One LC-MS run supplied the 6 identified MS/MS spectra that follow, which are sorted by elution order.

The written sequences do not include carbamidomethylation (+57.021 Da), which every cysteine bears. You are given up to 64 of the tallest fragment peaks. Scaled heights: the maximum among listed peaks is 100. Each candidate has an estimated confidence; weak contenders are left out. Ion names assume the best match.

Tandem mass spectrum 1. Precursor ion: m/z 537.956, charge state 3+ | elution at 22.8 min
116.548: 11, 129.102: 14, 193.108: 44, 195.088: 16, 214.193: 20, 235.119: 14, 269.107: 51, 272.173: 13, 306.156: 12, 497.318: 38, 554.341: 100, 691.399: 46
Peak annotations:
- 195.088: int(HG)
- 235.119: int(PH)
- 269.107: int(HM)
- 272.173: y(2)
- 306.156: b(3)
- 497.318: y(4)
- 554.341: y(5)
- 691.399: y(6)
Call: APHMTGGGIVHGPKPR
Match probability: 0.90
Close rivals: -
Intensity explained: 77%

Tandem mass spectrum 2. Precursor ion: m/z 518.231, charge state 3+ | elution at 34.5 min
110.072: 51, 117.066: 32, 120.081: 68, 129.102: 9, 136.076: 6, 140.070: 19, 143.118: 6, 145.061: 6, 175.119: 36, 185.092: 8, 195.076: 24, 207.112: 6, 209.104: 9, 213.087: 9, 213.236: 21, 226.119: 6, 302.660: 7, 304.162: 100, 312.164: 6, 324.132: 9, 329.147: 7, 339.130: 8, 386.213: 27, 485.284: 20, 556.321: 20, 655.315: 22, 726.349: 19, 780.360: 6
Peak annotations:
- 110.072: H immonium
- 117.066: int(GS-28)
- 120.081: F immonium
- 145.061: int(GS)
- 175.119: y(1)
- 185.092: a(2)
- 195.076: b(2)-18
- 209.104: int(HA)
- 213.087: b(2)
- 304.162: y(2)
- 324.132: int(GEH)
- 339.130: b(4)-18
- 655.315: y(5)
- 726.349: y(6)
Call: (-17.03)-QTGSFGEHAHVDER
Match probability: 0.90
Close rivals: -
Intensity explained: 71%

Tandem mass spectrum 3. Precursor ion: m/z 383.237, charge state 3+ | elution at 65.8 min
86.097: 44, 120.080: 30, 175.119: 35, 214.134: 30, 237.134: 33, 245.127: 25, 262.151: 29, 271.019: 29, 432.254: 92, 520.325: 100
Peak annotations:
- 86.097: L/I immonium
- 175.119: y(1)
- 237.134: b(2)
- 245.127: y(2)-17
- 262.151: y(2)
- 432.254: y(4)
- 520.325: b(5)
Call: VHLGIPVGISR
Match probability: 0.99
Close rivals: -
Intensity explained: 80%

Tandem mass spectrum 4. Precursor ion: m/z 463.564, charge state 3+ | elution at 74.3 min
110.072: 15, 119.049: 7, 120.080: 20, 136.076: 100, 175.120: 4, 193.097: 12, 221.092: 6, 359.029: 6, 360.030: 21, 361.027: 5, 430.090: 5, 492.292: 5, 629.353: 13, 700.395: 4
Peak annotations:
- 110.072: H immonium
- 120.080: F immonium
- 136.076: Y immonium
- 175.120: y(1)
- 193.097: a(2)
- 221.092: b(2)
- 492.292: y(4)
- 629.353: y(5)
- 700.395: y(6)
Call: YGYGTFAHGFLR
Match probability: 0.90
Close rivals: -
Intensity explained: 80%

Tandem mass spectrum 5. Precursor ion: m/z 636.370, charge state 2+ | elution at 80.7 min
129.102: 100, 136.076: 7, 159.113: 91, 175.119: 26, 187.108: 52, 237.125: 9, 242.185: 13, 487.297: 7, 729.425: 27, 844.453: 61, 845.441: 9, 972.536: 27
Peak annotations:
- 159.113: a(2)
- 175.119: y(1)
- 187.108: b(2)
- 242.185: int(LK)
- 487.297: y(4)
- 729.425: y(6)
- 844.453: y(7)
- 972.536: y(8)
Call: SVLKDIEQAIR
Match probability: 0.99
Close rivals: -
Intensity explained: 71%

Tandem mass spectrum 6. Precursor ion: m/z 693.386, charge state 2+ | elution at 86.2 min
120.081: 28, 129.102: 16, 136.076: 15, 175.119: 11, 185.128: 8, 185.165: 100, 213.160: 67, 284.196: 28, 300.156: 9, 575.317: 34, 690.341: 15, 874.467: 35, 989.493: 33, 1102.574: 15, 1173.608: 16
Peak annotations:
- 175.119: y(1)
- 185.128: int(IA)
- 185.165: a(2)
- 213.160: b(2)
- 284.196: b(3)
- 300.156: int(ALD)
- 575.317: y(5)
- 690.341: y(6)
- 874.467: y(8)
- 989.493: y(9)
- 1102.574: y(10)
- 1173.608: y(11)
Call: VIALDALDAETVR
Match probability: 0.99
Close rivals: -
Intensity explained: 86%

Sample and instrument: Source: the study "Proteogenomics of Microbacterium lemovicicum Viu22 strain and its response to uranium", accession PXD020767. The sample was sourced from Microbacterium sp. LEw-1055. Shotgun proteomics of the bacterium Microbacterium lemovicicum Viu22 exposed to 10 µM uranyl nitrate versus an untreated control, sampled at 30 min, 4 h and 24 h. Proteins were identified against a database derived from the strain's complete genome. Digestion was done with trypsin. Acquisition was done on Q Exactive HF.